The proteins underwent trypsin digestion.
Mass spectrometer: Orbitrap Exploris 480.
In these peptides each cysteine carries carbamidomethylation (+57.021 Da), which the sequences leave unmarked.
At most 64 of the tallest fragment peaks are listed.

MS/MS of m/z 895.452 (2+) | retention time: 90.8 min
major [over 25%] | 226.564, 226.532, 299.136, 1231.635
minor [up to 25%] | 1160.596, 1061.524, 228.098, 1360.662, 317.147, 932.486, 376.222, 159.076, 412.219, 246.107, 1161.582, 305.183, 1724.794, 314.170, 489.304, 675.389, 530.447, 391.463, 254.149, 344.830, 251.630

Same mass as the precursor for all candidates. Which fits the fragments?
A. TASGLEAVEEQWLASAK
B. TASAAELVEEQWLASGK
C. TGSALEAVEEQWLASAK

Which one? C, TGSALEAVEEQWLASAK. Compare the matched b and y ions: 10 for A, 0 for B and 12 for C.

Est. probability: 99%
Annotation: 305.183 -> y3, 376.222 -> y4, 489.304 -> y5, 675.389 -> y6, 932.486 -> y8, 1061.524 -> y9, 1160.596 -> y10, 1231.635 -> y11, 1360.662 -> y12, 159.076 -> b2, 246.107 -> b3, 317.147 -> b4, 228.098 -> b3-H2O, 299.136 -> b4-H2O, 412.219 -> b5-H2O, 314.170 -> internal-ALE